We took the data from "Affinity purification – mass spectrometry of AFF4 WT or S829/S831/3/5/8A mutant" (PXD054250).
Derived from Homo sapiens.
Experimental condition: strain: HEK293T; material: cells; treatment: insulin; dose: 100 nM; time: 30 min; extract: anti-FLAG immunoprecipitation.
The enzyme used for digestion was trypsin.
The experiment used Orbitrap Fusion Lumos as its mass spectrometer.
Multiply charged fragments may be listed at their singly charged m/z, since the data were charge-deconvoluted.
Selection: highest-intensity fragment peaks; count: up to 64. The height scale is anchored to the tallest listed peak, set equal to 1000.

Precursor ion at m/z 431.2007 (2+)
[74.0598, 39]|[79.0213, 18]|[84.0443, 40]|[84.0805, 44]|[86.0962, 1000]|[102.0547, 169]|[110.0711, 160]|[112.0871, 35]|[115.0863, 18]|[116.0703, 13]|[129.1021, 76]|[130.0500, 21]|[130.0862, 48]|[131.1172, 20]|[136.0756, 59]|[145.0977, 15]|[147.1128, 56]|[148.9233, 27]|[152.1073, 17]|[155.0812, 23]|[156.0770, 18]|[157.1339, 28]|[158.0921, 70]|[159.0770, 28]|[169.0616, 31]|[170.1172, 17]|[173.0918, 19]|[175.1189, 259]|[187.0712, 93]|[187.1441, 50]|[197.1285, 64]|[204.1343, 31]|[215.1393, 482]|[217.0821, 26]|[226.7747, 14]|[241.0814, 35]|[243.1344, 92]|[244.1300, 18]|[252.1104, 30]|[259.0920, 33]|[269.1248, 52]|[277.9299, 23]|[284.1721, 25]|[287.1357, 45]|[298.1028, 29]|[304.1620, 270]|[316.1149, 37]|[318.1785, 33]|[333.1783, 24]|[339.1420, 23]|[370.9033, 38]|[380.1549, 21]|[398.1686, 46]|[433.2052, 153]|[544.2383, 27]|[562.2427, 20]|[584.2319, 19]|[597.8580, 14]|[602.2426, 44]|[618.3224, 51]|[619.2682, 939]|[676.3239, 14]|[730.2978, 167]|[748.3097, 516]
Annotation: 175.12 -> y1; 304.16 -> y2; 433.21 -> y3; 562.24 -> y4; 619.27 -> y5; 748.31 -> y6; 243.13 -> b2; 158.09 -> y1-NH3; 287.14 -> y2-NH3; 544.24 -> y4-H2O; 602.24 -> y5-NH3; 730.30 -> y6-H2O; 215.14 -> a2; 159.08 -> int(EG-CO); 169.06 -> int(EG-H2O); 187.07 -> int(EG); 241.08 -> int(EE-H2O); 259.09 -> int(EE); 298.10 -> int(EGE-H2O); 316.11 -> int(EGE); 84.04 -> E-H2O immonium; 86.10 -> L/I immonium; 102.05 -> E immonium; 112.09 -> R-NH3 immonium
Assignment: LEGEEER [0.99]
Elemental formula: C34H56N10O16; Theoretical neutral mass: 860.3876 Da; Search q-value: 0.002; Observed mass: 860.387 Da; Peptide ends: one end was not made by the enzyme; Order not shown by the fragments: none